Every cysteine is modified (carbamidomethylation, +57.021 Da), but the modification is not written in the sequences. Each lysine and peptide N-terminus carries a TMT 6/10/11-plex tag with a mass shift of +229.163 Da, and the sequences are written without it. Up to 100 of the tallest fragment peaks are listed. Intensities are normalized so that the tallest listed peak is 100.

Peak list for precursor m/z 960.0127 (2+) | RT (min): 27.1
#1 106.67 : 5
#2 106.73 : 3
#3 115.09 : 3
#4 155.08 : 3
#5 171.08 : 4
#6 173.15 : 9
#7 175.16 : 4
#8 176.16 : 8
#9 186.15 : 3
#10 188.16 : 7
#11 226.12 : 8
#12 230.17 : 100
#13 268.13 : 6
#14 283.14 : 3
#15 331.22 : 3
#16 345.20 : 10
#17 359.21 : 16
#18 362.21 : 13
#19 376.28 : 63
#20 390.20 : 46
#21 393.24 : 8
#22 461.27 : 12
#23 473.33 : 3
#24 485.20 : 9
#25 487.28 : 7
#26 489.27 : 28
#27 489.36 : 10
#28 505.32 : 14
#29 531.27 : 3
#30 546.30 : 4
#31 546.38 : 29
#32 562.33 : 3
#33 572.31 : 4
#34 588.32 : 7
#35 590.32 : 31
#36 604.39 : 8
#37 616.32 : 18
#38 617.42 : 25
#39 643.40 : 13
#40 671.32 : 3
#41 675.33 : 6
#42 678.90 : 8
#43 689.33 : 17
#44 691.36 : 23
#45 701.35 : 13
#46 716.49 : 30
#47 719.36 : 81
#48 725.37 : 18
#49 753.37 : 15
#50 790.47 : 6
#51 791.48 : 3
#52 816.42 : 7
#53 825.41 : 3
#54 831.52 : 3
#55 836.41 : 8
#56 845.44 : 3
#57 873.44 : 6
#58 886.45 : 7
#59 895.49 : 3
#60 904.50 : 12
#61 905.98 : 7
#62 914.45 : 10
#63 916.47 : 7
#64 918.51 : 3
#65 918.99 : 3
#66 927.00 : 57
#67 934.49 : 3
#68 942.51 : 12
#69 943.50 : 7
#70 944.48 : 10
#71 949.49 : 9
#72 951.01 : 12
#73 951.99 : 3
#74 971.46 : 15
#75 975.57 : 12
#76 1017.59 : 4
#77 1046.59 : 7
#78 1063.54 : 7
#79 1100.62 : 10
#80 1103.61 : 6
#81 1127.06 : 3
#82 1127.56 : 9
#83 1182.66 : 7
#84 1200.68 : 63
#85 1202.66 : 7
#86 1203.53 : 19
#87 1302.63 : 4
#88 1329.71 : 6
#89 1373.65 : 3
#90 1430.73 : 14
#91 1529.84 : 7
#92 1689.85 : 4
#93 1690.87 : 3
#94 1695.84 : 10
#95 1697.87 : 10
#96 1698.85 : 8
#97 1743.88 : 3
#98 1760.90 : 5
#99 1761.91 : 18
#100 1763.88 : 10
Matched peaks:
  155.08 int PG
  226.12 int PGA
  230.17 cleaved tag
  283.14 int PGAG
  362.21 a(1)
  376.28 y(1)
  390.20 b(1)
  461.27 a(2)
  485.20 int PGAGSD
  489.27 b(2)
  489.36 y(2)
  546.38 y(3)
  562.33 a(3)
  572.31 b(3)-H2O
  590.32 b(3)
  617.42 y(4)
  691.36 a(4)
  701.35 b(4)-H2O
  716.49 y(5)
  719.36 b(4)
  816.42 b(5)
  831.52 y(6)
  845.44 a(6)
  873.44 b(6)
  916.47 a(7)
  944.48 b(7)
  951.01 prec-H2O 2+
  975.57 y(8)
  1046.59 y(9)
  1103.61 y(10)
  1182.66 y(11)-H2O
  1200.68 y(11)
  1203.53 b(10)
  1302.63 b(11)
  1329.71 y(12)
  1373.65 b(12)
  1529.84 y(14)
Suggested sequence: CVTEPGAGSDVAGIK
Chance of being right: 90%
Mods: only the fixed ones | Chemical formula: C76[13C]8H141N19[15N]2O27S | Theoretical neutral mass: 1918.0236 Da | Precursor error: -6.6 ppm | Bonds covered: 13 of 14 | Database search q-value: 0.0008 | From protein: Medium-chain specific acyl-CoA dehydrogenase, mitochondrial (ACADM, P11310) | Organism: Homo sapiens | Neutral mass: 1918.011 Da

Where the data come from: The sample derives from Homo sapiens. The sample: run type: fraction series; material: synovial tissue; mixed groups: rheumatoid arthritis pools and osteoarthritis pools; extract: high pH reversed-phase peptide fraction. The digest was prepared with trypsin. Acquisition details: instrument Q Exactive, fragmentation HCD.